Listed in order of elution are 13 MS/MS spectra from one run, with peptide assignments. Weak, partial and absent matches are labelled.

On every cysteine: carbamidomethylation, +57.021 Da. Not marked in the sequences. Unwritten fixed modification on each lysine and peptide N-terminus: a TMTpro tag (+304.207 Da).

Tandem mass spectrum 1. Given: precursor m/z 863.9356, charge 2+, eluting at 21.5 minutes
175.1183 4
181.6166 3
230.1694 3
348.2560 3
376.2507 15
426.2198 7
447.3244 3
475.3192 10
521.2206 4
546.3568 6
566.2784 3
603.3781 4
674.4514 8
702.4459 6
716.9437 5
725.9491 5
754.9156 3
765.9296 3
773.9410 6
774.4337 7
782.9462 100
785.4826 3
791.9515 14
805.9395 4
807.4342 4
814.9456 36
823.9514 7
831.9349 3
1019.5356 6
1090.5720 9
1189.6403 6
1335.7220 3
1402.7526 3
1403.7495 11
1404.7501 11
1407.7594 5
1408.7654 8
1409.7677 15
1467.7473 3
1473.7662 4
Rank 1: AVAGVM[Oxidation]ITAS[Phospho]HNR - probable, 85%; AVAGVM[Oxidation]IT[Phospho]ASHNR - outside chance, 10%
Modifications: oxidation on M6 and phosphorylation on S10 | Molecular formula: C63[13C]7H121N20[15N]2O24PS | Calculated mass: 1725.8558 Da | Error: +0.5 ppm | Cleavages seen: 7 of 12 | Protein: Glucose 1,6-bisphosphate synthase (PGM2L1, Q6PCE3) | Neutral mass: 1725.857 Da
Interpreted peaks (top candidate):
175.1183 → y1
348.2560 → a1
376.2507 → b1
426.2198 → y3
447.3244 → a2
475.3192 → b2
546.3568 → b3
566.2784 → y5-H3PO4
603.3781 → b4
674.4514 → a5
702.4459 → b5
785.4826 → b6-CH4SO
814.9456 → precursor-H3PO4++
831.9349 → precursor-CH4SO++

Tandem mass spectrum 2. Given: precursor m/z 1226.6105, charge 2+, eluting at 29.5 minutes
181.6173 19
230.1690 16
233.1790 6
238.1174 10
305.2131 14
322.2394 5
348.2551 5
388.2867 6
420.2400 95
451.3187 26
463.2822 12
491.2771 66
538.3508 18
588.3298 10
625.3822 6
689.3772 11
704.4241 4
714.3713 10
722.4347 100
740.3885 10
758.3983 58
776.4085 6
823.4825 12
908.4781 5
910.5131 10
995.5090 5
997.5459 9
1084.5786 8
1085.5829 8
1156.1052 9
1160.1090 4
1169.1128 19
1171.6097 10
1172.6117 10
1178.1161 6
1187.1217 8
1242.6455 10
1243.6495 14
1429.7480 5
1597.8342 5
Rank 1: DAPTSPAS[Phospho]VASSSSTPSSK - uncertain, 60%; DAPTS[Phospho]PASVASSSSTPSSK - outside chance, 35%
Protein: Transducin-like enhancer protein 3 (TLE3, Q04726) | Neutral mass: 2451.206 Da
Interpreted peaks (top candidate):
305.2131 → cleaved tag
420.2400 → b1
451.3187 → y1
463.2822 → a2
491.2771 → b2
538.3508 → y2
588.3298 → b3
625.3822 → y3
689.3772 → b4
704.4241 → y4-H2O
722.4347 → y4
758.3983 → b5-H2O
776.4085 → b5
823.4825 → y5
910.5131 → y6
997.5459 → y7
1084.5786 → y8
1085.5829 → y8 iso1
1171.6097 → y9
1172.6117 → y9 iso1
1242.6455 → y10
1243.6495 → y10 iso1

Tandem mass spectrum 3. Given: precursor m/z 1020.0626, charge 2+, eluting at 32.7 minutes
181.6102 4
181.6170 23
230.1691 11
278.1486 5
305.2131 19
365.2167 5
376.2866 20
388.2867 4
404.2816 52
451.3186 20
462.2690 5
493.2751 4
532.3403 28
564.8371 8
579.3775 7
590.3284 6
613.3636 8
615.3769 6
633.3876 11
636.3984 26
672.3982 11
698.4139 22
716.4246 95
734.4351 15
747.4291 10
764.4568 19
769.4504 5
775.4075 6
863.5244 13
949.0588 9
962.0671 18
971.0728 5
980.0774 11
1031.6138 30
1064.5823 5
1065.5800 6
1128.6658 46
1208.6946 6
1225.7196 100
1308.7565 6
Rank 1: VQTT[Phospho]PPPAVQGQK - secure, 99%
Modifications: phosphorylation on T4 | Molecular formula: C75[13C]14H150N19[15N]4O28P | Calculated mass: 2038.1109 Da | Error: -0.1 ppm | Cleavages seen: 11 of 12 | Protein: AP2-associated protein kinase 1 (AAK1, Q2M2I8) | Neutral mass: 2038.111 Da
Interpreted peaks:
305.2131 → cleaved tag
365.2167 → internal PPAV
376.2866 → a1
404.2816 → b1
451.3186 → y1
462.2690 → internal PPPAV
493.2751 → internal PPAVQ
532.3403 → b2
564.8371 → y8++
579.3775 → y2
590.3284 → internal PPPAVQ
613.3636 → y9++
615.3769 → b3-H2O
633.3876 → b3
636.3984 → y3
716.4246 → b4-H3PO4
747.4291 → y4-NH3
764.4568 → y4
863.5244 → y5
971.0728 → precursor-H3PO4++
1031.6138 → y7
1128.6658 → y8
1208.6946 → y9-NH3
1225.7196 → y9
1308.7565 → y10-H3PO4

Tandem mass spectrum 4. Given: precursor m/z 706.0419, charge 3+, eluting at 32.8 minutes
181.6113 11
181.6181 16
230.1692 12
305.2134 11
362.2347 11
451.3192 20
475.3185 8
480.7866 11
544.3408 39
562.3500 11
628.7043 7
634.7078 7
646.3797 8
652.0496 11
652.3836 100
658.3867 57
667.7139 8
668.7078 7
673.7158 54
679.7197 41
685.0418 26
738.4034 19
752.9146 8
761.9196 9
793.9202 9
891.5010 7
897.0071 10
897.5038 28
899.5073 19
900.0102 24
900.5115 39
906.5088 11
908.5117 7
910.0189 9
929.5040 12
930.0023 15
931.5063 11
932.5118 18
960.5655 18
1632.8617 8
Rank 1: GIS[Phospho]PM[Oxidation]NRPPLSDK - probable, 90%
Modifications: phosphorylation on S3 and oxidation on M5 | Molecular formula: C76[13C]14H153N20[15N]4O29PS | Calculated mass: 2115.1045 Da | Error: -0.3 ppm | Cleavages seen: 4 of 12 | Protein: UAP56-interacting factor (FYTTD1, Q96QD9) | Neutral mass: 2115.104 Da
Interpreted peaks:
305.2134 → cleaved tag
362.2347 → b1
451.3192 → y1
475.3185 → b2
480.7866 → y6++
544.3408 → b3-H3PO4
960.5655 → y6

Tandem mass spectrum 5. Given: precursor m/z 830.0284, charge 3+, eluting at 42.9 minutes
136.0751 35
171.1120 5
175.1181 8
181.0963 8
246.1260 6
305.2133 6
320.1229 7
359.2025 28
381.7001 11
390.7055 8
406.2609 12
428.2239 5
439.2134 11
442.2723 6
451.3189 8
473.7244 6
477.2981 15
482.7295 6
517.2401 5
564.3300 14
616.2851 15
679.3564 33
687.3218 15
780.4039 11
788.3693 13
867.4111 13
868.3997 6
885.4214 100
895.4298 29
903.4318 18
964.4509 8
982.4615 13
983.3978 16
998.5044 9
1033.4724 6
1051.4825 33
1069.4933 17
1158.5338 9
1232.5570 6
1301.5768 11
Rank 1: TASDTDSSYCIPTAGMS[Phospho]PSR - secure, 99%
Modifications: phosphorylation on S17 | Molecular formula: C92[13C]7H160N25[15N]2O41PS2 | Calculated mass: 2487.0620 Da | Error: +0.6 ppm | Cleavages seen: 12 of 19 | Protein: GRB2-associated-binding protein 1 (GAB1, Q13480) | Neutral mass: 2487.063 Da
Interpreted peaks:
136.0751 → immonium Y
175.1181 → y1
305.2133 → cleaved tag
359.2025 → y3
406.2609 → b1
428.2239 → y4-H3PO4
477.2981 → b2
564.3300 → b3
616.2851 → y6-H3PO4
679.3564 → b4
687.3218 → y7-H3PO4
780.4039 → b5
788.3693 → y8-H3PO4
885.4214 → y9-H3PO4
895.4298 → b6
964.4509 → b7-H2O
982.4615 → b7
983.3978 → y9
998.5044 → y10-H3PO4
1051.4825 → b8-H2O
1069.4933 → b8
1158.5338 → y11-H3PO4
1232.5570 → b9

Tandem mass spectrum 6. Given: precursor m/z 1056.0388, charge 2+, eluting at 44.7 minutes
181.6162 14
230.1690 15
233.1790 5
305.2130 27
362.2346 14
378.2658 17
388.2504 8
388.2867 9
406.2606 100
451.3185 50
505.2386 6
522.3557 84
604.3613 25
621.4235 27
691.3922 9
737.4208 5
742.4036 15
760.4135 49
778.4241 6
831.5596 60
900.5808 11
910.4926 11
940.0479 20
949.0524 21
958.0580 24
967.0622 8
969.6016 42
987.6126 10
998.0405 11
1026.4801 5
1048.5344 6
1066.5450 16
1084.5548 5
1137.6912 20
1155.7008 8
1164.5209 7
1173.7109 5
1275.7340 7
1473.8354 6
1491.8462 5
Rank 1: TPTSS[Phospho]PASS[Phospho]PLVAK - probable, 95%
Modifications: phosphorylation on S5 and phosphorylation on S9 | Molecular formula: C74[13C]14H151N17[15N]4O33P2 | Calculated mass: 2110.0609 Da | Error: +1.0 ppm | Cleavages seen: 8 of 13 | Protein: Ribosomal RNA processing protein 1 homolog B (RRP1B, Q14684) | Neutral mass: 2110.063 Da
Interpreted peaks:
305.2130 → cleaved tag
378.2658 → a1
406.2606 → b1
451.3185 → y1
522.3557 → y2
604.3613 → b3
621.4235 → y3
691.3922 → b4
760.4135 → b5-H3PO4
831.5596 → y5
900.5808 → y6-H3PO4
987.6126 → y7-H3PO4
1026.4801 → b7
1155.7008 → y9-H3PO4

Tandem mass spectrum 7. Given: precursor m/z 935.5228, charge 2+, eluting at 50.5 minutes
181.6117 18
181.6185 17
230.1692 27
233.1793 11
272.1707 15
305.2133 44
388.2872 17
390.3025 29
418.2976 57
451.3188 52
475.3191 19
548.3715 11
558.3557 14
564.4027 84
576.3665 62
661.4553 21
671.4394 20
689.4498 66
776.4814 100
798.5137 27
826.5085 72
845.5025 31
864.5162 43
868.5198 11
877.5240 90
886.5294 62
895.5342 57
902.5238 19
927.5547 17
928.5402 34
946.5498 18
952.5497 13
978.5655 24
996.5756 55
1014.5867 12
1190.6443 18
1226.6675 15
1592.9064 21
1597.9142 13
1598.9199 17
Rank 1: IGTLHTS[Phospho]PDLK - secure, 99%
Modifications: phosphorylation on S7 | Molecular formula: C68[13C]14H139N16[15N]4O26P | Calculated mass: 1869.0258 Da | Error: +2.8 ppm | Cleavages seen: 9 of 10 | Protein: BLOC-2 complex member HPS5 (HPS5, Q9UPZ3) | Neutral mass: 1869.031 Da
Interpreted peaks:
305.2133 → cleaved tag
390.3025 → a1
418.2976 → b1
451.3188 → y1
475.3191 → b2
548.3715 → a3
558.3557 → b3-H2O
564.4027 → y2
576.3665 → b3
661.4553 → a4
671.4394 → b4-H2O
689.4498 → b4
776.4814 → y4
798.5137 → a5
826.5085 → b5
845.5025 → y5-H3PO4
886.5294 → precursor-H3PO4++
927.5547 → b6
946.5498 → y6-H3PO4
996.5756 → b7-H3PO4

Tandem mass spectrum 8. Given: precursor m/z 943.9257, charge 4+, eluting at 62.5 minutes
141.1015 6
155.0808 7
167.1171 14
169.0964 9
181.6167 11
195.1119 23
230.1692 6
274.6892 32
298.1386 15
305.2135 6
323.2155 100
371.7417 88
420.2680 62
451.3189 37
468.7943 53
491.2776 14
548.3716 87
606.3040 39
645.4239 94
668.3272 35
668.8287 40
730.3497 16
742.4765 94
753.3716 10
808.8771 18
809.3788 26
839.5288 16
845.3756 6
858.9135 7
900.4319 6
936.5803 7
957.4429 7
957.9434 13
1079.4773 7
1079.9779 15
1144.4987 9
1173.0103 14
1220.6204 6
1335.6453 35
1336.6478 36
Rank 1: ADDFPVRDDPS[Phospho]DVT[Phospho]DEDEGPAEPPPPPK - probable, 90%
Modifications: phosphorylation on S11 and phosphorylation on T14 | Molecular formula: C145[13C]14H242N34[15N]4O63P2 | Calculated mass: 3771.6727 Da | Error: +0.3 ppm | Cleavages seen: 11 of 27 | Protein: Rab-like protein 6 (RABL6, Q3YEC7) | Neutral mass: 3771.674 Da
Interpreted peaks:
141.1015 → internal PA-CO
155.0808 → internal GP
167.1171 → internal PP-CO
169.0964 → internal PA
195.1119 → internal PP
274.6892 → y2++
298.1386 → internal PAE
305.2135 → cleaved tag
323.2155 → y3++
371.7417 → y4++
420.2680 → y5++
451.3189 → y1
468.7943 → y6++
491.2776 → b2
548.3716 → y2
606.3040 → b3
645.4239 → y3
668.3272 → b9++
668.8287 → b9++ iso1
742.4765 → y4
753.3716 → b4
808.8771 → b12-H3PO4++
809.3788 → b12-H3PO4++ iso1
839.5288 → y5
936.5803 → y6
1220.6204 → b8
1335.6453 → b9
1336.6478 → b9 iso1

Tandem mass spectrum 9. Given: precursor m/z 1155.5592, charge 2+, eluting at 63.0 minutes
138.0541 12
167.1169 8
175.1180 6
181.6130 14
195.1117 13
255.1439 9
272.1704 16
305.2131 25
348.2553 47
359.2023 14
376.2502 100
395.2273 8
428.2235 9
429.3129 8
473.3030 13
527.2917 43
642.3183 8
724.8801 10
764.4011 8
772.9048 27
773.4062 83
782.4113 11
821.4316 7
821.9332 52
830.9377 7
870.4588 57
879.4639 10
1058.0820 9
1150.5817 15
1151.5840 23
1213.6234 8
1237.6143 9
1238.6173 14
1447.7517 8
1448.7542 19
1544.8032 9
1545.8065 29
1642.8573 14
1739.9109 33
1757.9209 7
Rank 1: APPPPIS[Phospho]PTQLSDVS[Phospho]SPR - favoured, 75%; APPPPIS[Phospho]PTQLSDVSS[Phospho]PR - outside chance, 5%
Neutral mass: 2309.104 Da
Interpreted peaks (top candidate):
175.1180 → y1
255.1439 → y2-NH3
272.1704 → y2
305.2131 → cleaved tag
348.2553 → a1
359.2023 → y3
376.2502 → b1
428.2235 → y4-H3PO4
473.3030 → b2
527.2917 → y5-H3PO4
642.3183 → y6-H3PO4

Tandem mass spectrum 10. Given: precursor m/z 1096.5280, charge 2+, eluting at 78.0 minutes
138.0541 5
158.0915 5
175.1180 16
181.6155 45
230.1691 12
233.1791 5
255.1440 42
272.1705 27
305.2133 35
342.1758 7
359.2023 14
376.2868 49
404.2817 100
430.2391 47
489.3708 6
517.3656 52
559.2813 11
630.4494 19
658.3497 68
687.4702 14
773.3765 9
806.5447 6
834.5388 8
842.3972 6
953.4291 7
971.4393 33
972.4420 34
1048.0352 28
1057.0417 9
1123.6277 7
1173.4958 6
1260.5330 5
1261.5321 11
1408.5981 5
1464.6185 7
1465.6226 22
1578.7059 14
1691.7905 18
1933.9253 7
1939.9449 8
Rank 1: VLLGFSSDES[Phospho]DVEASPR - secure, 99%
Modifications: phosphorylation on S10 | Molecular formula: C85[13C]7H148N21[15N]2O36P | Calculated mass: 2191.0370 Da | Error: +2.0 ppm | Cleavages seen: 13 of 16 | Protein: Inner nuclear membrane protein Man1 (LEMD3, Q9Y2U8) | Neutral mass: 2191.041 Da
Interpreted peaks:
158.0915 → y1-NH3
175.1180 → y1
255.1440 → y2-NH3
272.1705 → y2
305.2133 → cleaved tag
342.1758 → y3-NH3
359.2023 → y3
376.2868 → a1
404.2817 → b1
430.2391 → y4
489.3708 → a2
517.3656 → b2
559.2813 → y5
630.4494 → b3
658.3497 → y6
687.4702 → b4
773.3765 → y7
806.5447 → a5
834.5388 → b5
842.3972 → y8-H3PO4
971.4393 → y9-H3PO4
972.4420 → y9-H3PO4 iso1
1123.6277 → b8
1173.4958 → y11-H3PO4
1260.5330 → y12-H3PO4
1464.6185 → y14-H3PO4

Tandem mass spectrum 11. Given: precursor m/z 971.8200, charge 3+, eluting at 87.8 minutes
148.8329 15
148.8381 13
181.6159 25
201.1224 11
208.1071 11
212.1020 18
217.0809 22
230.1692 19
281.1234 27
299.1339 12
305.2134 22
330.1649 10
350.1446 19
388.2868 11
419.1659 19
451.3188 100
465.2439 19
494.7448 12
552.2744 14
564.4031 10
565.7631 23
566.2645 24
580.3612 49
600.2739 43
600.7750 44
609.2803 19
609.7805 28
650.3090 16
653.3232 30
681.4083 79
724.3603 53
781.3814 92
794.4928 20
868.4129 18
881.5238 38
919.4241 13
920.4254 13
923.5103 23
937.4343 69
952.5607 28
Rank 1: CSTAGSS[Phospho]PNSVSELSLASLTEK - probable, 85%
Modifications: phosphorylation on S7 | Molecular formula: C106[13C]14H204N27[15N]4O47PS | Calculated mass: 2912.4335 Da | Error: +1.6 ppm | Cleavages seen: 12 of 21 | Protein: Cytospin-B (SPECC1, Q5M775) | Neutral mass: 2912.438 Da
Interpreted peaks:
201.1224 → internal LS
212.1020 → internal PN
217.0809 → internal SE
281.1234 → internal PNS-H2O
299.1339 → internal PNS
305.2134 → cleaved tag
330.1649 → internal SEL
451.3188 → y1
465.2439 → b1
552.2744 → b2
580.3612 → y2
653.3232 → b3
681.4083 → y3
724.3603 → b4
781.3814 → b5
794.4928 → y4
868.4129 → b6
881.5238 → y5
937.4343 → b7-H3PO4
952.5607 → y6

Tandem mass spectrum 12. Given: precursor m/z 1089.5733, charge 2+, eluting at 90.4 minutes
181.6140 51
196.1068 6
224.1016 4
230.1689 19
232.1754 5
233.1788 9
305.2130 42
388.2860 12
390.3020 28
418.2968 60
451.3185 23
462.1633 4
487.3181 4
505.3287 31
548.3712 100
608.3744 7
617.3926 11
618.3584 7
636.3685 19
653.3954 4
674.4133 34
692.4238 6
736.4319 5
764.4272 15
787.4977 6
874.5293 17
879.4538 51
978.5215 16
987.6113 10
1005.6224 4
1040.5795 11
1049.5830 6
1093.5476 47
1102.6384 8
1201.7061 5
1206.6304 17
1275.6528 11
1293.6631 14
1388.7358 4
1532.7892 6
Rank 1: ISMQDVDLSLGS[Phospho]PK - secure, 99%
Modifications: phosphorylation on S12 | Molecular formula: C79[13C]14H159N18[15N]4O32PS | Calculated mass: 2177.1300 Da | Error: +0.9 ppm | Cleavages seen: 11 of 13 | Protein: Neuroblast differentiation-associated protein AHNAK (AHNAK, Q09666) | Neutral mass: 2177.132 Da
Interpreted peaks:
305.2130 → cleaved tag
390.3020 → a1
418.2968 → b1
451.3185 → y1
462.1633 → internal SMQD
487.3181 → b2-H2O
505.3287 → b2
548.3712 → y2
608.3744 → a3
617.3926 → y3-H3PO4
618.3584 → b3-H2O
636.3685 → b3
674.4133 → y4-H3PO4
736.4319 → a4
764.4272 → b4
787.4977 → y5-H3PO4
874.5293 → y6-H3PO4
879.4538 → b5
978.5215 → b6
987.6113 → y7-H3PO4
1040.5795 → precursor-H3PO4++
1093.5476 → b7
1102.6384 → y8-H3PO4
1201.7061 → y9-H3PO4
1206.6304 → b8
1275.6528 → b9-H2O
1293.6631 → b9
1388.7358 → b10-H2O
1532.7892 → b12-H3PO4

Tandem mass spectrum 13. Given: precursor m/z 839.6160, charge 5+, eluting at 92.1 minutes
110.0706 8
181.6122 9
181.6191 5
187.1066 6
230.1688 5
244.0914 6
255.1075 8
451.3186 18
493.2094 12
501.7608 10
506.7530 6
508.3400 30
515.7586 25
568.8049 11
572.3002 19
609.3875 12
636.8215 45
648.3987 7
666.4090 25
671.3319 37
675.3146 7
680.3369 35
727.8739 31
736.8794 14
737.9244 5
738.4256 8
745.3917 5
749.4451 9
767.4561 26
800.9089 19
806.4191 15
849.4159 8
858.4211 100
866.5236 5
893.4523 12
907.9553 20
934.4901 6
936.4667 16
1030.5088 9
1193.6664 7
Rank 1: GISEDSHLESLQDVGQSAAPTFM[Oxidation]IS[Phospho]PETVTGTGK - probable, 85%; GISEDSHLESLQDVGQSAAPT[Phospho]FM[Oxidation]ISPETVTGTGK - outside chance, 10%
Modifications: oxidation on M23 and phosphorylation on S25 | Molecular formula: C164[13C]14H288N41[15N]4O66PS | Calculated mass: 4193.0372 Da | Error: +1.5 ppm | Cleavages seen: 18 of 33 | Protein: Microtubule-associated protein 4 (MAP4, P27816) | Neutral mass: 4193.044 Da
Interpreted peaks (top candidate):
110.0706 → immonium H
244.0914 → internal QD
451.3186 → y1
493.2094 → internal PTFM[Oxidation]
506.7530 → b7-H2O++
508.3400 → y2
515.7586 → b7++
572.3002 → b8++
609.3875 → y3
636.8215 → b9++
648.3987 → y4-H2O
666.4090 → y4
671.3319 → b10-H2O++
680.3369 → b10++
727.8739 → b11-H2O++
736.8794 → b11++
749.4451 → y5-H2O
767.4561 → y5
800.9089 → b12++
806.4191 → b5
849.4159 → b13-H2O++
858.4211 → b13++
866.5236 → y6
893.4523 → b6
907.9553 → b14++
934.4901 → y15-H3PO4++
936.4667 → b15++
1030.5088 → b7
1193.6664 → y9

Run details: Derived from Homo sapiens. Proteins were subjected to digestion with trypsin. MS/MS on Orbitrap Eclipse, fragmentation by HCD.